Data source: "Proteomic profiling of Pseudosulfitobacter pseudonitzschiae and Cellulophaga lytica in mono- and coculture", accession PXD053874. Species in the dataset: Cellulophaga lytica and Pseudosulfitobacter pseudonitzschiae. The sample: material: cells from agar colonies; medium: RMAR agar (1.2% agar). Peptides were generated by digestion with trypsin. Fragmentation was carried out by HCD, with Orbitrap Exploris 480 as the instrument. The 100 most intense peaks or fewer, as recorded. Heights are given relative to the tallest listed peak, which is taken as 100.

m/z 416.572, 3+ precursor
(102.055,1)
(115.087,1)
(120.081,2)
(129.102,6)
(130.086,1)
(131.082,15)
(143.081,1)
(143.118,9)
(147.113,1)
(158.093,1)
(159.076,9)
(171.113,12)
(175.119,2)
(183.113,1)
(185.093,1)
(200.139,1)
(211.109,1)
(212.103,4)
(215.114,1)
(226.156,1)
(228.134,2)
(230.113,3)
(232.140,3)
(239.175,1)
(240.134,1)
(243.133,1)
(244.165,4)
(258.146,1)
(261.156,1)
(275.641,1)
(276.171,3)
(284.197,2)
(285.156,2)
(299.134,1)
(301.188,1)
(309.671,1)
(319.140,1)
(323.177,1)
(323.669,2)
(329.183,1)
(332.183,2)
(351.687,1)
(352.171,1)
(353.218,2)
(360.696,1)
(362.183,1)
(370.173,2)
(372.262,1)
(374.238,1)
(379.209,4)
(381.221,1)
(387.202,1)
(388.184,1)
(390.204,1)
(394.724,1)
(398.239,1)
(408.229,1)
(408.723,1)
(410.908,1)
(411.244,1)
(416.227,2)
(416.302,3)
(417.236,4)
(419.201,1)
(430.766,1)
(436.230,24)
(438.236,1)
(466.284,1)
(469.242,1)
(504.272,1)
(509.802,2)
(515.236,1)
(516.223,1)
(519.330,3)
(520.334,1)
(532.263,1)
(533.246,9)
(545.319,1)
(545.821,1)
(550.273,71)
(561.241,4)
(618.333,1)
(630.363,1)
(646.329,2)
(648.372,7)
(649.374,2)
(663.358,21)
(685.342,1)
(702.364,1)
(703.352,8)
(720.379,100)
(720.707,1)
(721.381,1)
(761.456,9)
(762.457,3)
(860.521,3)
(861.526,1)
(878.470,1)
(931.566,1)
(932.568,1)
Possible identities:
#1 SAASAVLEFKPK | 0.99
Formula: C57H94N14O17
Explained intensity: 21%
Bonds covered: 10 of 11
Protein: Putative metal-dependent hydrolase (Celly_2704, F0RAF8)
Residues whose order the peaks leave open: S1-A2
Interpreted peaks:
y1: 147.113
y2: 244.165
y3: 372.262
y4: 519.330
y5: 648.372
y6: 761.456
y7: 860.521
y7^2: 430.766
y8: 931.566
y8^2: 466.284
y9^2: 509.802
y10^2: 545.319
b2: 159.076
b3: 230.113
b5: 388.184
y1-H2O: 129.102
y1-NH3: 130.086
y2-H2O: 226.156
y5-H2O: 630.363
b3-H2O: 212.103
b4-H2O: 299.134
b5-H2O: 370.173
b6-H2O: 469.242
a2: 131.082
imm E: 102.055
imm F: 120.081
y4 M+1: 520.334
y10^2 M+1: 545.821
y5 M+1: 649.374
y6 M+1: 762.457
y7 M+1: 861.526
y8 M+1: 932.568
Probable co-eluting peptide: IGINGFGR, charge 2, m/z 417.24; its peaks: b2 171.113, y1 175.119, y2 232.140, b3 284.197, y3 379.209, b4 398.239, y4 436.230, y5 550.273, y6 663.358, y7 720.379